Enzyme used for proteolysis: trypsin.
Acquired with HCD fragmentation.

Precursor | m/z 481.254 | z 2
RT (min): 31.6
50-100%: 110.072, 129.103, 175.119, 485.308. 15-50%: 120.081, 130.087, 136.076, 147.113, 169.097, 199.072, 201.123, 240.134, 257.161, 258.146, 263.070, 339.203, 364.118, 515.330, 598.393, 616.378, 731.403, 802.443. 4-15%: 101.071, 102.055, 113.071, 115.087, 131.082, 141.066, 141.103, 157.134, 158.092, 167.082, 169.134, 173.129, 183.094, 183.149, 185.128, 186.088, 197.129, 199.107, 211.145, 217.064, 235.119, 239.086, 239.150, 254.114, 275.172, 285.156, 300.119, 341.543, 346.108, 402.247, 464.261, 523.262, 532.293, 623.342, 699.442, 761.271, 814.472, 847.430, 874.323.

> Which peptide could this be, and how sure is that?
M[Oxidation]DTLPIQK
Probability correct: 0.99

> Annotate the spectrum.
[(129.103, "y1-H2O"), (485.308, "y4"), (258.146, "y2-NH3"), (147.113, "y1"), (263.070, "b2"), (130.087, "y1-NH3"), (257.161, "y2-H2O"), (339.203, "int PIQ"), (199.072, "b2-CH4SO"), (364.118, "b3"), (598.393, "y5"), (101.071, "imm Q"), (275.172, "y2"), (814.472, "y7"), (346.108, "b3-H2O"), (699.442, "y6"), (623.342, "b6-CH4SO"), (300.119, "b3-CH4SO")]

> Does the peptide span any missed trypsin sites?
No.